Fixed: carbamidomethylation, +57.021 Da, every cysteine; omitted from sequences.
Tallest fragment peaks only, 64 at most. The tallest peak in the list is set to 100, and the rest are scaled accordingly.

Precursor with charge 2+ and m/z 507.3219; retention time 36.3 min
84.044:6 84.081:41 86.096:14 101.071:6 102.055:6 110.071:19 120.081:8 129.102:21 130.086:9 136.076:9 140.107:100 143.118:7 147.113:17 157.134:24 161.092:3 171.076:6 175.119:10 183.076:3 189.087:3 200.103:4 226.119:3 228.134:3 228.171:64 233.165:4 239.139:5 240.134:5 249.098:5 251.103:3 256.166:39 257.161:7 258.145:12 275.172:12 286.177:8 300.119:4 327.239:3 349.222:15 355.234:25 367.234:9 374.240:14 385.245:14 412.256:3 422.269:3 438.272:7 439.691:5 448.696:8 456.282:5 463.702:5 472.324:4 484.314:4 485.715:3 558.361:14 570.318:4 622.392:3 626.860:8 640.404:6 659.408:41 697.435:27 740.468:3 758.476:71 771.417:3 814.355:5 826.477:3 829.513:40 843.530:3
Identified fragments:
ion	m/z
imm Q-NH3	84.044
imm K-NH3	84.081
imm Q	101.071
y1-H2O	129.102
y1-NH3	130.086
y1	147.113
a1	157.134
internal VQ	228.134
a2	228.171
b2-NH3	239.139
b2	256.166
y2-H2O	257.161
y2-NH3	258.145
y2	275.172
internal TK(prop)	286.177
a3	327.239
b3	355.234
internal VTK(prop)-H2O	367.234
y3	374.240
internal VTK(prop)	385.245
internal K(prop)VQ	412.256
b4-H2O	438.272
b4	456.282
internal VTK(prop)V	484.314
y4	558.361
b5-H2O	622.392
b5	640.404
y5	659.408
y6-H2O	740.468
y6	758.476
y7	829.513
Candidates, best first: {"K(prop)AVTK(prop)VQK": "probable"}
Modifications: propionylation on K1 and propionylation on K5; Molecular formula: C46H84N12O13; Monoisotopic mass: 1012.6281 Da; Share of listed intensity explained: 63%; Source protein: Histone H2B type 2-F (H2BC18, Q5QNW6); Taxon: Homo sapiens; Precursor neutral mass: 1012.629 Da; Residues whose order the peaks leave open: none

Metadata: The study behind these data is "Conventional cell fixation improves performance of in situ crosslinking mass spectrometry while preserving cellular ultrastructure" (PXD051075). The study's record names Escherichia coli and Homo sapiens. Sample conditions: strain: A549; material: cells; treatment: 4% formaldehyde fixation; dose: 1 mM labeling reagent; time: 30 min labeling; medium: Ham's F-12K with 10% FBS. The digestion used trypsin. The fragmentation method was HCD, and the measurements were made on Orbitrap Eclipse.